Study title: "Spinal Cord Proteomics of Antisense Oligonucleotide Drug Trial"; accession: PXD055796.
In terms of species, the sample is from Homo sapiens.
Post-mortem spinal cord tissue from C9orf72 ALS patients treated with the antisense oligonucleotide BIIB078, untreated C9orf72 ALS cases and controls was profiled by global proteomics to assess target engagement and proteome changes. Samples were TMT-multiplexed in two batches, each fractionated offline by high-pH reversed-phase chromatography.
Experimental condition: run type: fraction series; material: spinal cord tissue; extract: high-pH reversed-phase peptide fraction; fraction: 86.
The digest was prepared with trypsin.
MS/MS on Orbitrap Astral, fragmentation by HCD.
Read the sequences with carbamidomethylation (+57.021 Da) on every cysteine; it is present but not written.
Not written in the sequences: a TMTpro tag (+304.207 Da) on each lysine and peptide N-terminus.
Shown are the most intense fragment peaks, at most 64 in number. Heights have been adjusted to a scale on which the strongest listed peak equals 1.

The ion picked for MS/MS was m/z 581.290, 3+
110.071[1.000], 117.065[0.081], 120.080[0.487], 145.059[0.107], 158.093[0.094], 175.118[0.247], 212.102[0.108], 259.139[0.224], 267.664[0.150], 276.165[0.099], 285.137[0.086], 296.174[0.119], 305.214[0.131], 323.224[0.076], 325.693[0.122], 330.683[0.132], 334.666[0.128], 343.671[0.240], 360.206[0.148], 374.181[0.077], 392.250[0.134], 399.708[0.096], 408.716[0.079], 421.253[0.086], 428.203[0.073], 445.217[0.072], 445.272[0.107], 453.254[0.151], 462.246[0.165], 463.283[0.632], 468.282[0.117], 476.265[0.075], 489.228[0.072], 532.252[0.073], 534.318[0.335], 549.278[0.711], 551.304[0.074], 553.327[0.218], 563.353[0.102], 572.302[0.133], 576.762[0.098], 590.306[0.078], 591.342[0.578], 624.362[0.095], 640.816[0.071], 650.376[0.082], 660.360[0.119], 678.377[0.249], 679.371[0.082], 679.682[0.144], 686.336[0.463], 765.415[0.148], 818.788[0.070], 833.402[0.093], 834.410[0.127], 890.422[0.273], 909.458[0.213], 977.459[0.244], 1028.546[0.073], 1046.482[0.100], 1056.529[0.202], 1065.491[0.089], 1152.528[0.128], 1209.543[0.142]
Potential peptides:
  SAAGSSSGFHSWTR - firm, 99%
Elemental formula: C69[13C]7H113N21[15N]2O24
Share of listed intensity explained: 70%
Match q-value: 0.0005
Protein's organism: Homo sapiens
Order not fixed by the main ion series: none
Marked peaks: [(175.118, "y1"), (276.165, "y2"), (462.246, "y3"), (549.278, "y4"), (686.336, "y5"), (343.671, "y5++"), (833.402, "y6"), (890.422, "y7"), (977.459, "y8"), (489.228, "y8++"), (392.250, "b1"), (463.283, "b2"), (534.318, "b3"), (591.342, "b4"), (678.377, "b5"), (765.415, "b6"), (909.458, "b8"), (1056.529, "b9"), (640.816, "b11++"), (158.093, "y1-NH3"), (259.139, "y2-NH3"), (445.217, "y3-NH3"), (532.252, "y4-NH3"), (334.666, "y5-H2O++"), (1046.482, "y9-H2O"), (445.272, "b2-H2O"), (660.360, "b5-H2O"), (650.376, "a5"), (117.065, "internal GS-CO"), (145.059, "internal GS"), (110.071, "immonium H"), (120.080, "immonium F"), (305.214, "intact tag")]